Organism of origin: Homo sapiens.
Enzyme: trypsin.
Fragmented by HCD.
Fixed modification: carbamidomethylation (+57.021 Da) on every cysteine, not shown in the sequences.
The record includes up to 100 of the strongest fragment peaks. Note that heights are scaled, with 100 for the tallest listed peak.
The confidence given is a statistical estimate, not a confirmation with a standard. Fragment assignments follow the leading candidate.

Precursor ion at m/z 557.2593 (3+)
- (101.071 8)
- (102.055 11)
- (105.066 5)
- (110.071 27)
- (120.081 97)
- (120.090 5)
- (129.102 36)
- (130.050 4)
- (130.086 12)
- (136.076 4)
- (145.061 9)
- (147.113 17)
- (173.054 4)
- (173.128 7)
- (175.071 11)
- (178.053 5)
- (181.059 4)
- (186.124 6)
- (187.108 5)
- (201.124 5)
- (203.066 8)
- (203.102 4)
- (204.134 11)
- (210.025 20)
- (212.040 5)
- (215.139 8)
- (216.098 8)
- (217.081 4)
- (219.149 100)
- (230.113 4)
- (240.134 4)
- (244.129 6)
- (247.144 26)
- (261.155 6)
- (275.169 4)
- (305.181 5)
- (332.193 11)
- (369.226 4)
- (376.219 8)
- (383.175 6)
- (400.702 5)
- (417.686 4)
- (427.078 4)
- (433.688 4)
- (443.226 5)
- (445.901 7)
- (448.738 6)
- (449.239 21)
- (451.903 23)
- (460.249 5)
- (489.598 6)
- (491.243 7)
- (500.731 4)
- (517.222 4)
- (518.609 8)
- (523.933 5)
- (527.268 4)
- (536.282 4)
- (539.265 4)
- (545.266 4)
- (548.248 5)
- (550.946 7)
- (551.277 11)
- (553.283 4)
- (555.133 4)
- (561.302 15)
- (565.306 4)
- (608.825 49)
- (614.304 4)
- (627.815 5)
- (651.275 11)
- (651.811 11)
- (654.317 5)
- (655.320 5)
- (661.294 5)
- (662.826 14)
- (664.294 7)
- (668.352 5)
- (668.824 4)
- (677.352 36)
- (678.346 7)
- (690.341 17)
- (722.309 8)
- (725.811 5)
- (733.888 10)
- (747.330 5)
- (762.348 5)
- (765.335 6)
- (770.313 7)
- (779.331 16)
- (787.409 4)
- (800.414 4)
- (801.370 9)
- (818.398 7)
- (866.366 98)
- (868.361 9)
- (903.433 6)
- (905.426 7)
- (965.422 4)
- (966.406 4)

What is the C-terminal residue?
It is lysine (K).

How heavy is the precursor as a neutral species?
1668.756 Da, the result of (m/z minus 1.00728) times 3.

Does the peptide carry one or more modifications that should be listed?
Yes. To be listed: deamidation on N5.

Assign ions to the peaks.
imm. Q (101.07), imm. E (102.06), imm. F (120.08), y_1-H2O (129.10), y_1-NH3 (130.09), y_1 (147.11), a_2 (175.07), y_2-H2O (186.12), y_2-NH3 (187.11), b_2 (203.07), y_2 (204.13), y_3 (275.17), y_4 (332.19), b_7 2+ (383.18), y_8-H2O 2+ (400.70), b_8-H2O 2+ (417.69), y_5-NH3 (443.23), y_5 (460.25), b_5 (517.22), y_6 (561.30), b_12-NH3 2+ (661.29), b_6 (664.29), y_7 (690.34), b_7-H2O (747.33), b_15 2+ (762.35), b_7 (765.34), y_8-NH3 (801.37), y_8 (818.40), y_9 (905.43)

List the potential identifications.
SDKAN[Deamidated]FTSQETQGAGK (98%)

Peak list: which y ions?
y1, y2, y3, y4, y5, y6, y7, y8 and y9.